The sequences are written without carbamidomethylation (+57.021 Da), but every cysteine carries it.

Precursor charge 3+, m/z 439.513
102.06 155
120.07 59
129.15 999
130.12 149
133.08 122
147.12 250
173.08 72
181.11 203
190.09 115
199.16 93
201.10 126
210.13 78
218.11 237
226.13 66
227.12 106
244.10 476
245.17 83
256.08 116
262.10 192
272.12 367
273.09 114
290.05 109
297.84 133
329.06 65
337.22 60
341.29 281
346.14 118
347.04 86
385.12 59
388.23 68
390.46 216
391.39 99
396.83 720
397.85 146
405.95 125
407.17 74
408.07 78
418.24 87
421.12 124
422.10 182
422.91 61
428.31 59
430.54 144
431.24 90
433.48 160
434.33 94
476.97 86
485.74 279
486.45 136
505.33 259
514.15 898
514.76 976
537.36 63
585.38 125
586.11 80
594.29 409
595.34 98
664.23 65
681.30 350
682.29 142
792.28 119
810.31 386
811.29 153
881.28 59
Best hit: ECGCESGFKDK
Match probability: 99%
Chemical formula: C52H81N15O21S2
Monoisotopic mass: 1315.5173 Da
Share of listed intensity explained: 56%
Cleavages seen: 8 of 10
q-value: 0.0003
Residues whose order the peaks leave open: E1-C2, F8-K9
Explained peaks: 129.15 (y1-H2O); 514.15 (y9++); 396.83 (y10+++ or y7-H2O++); 244.10 (y2-H2O); 594.29 (y5 or y10++); 810.31 (y7); 272.12 (b2-H2O); 681.30 (y6); 341.29 (y6++); 485.74 (y8++); 147.12 (y1); 262.10 (y2); 433.48 (p-H2O+++); 102.06 (a1); 811.29 (y7 M+1); 682.29 (y6 M+1); 297.84 (y5++); 405.95 (y7++); 290.05 (b2); 329.06 (b3-H2O); 664.23 (y6-NH3); 537.36 (y4); 120.07 (immonium F)

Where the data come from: The proteins had been digested by trypsin. The experiment used HCD for fragmentation. MS2 resolution: low (0.5 m/z tolerance).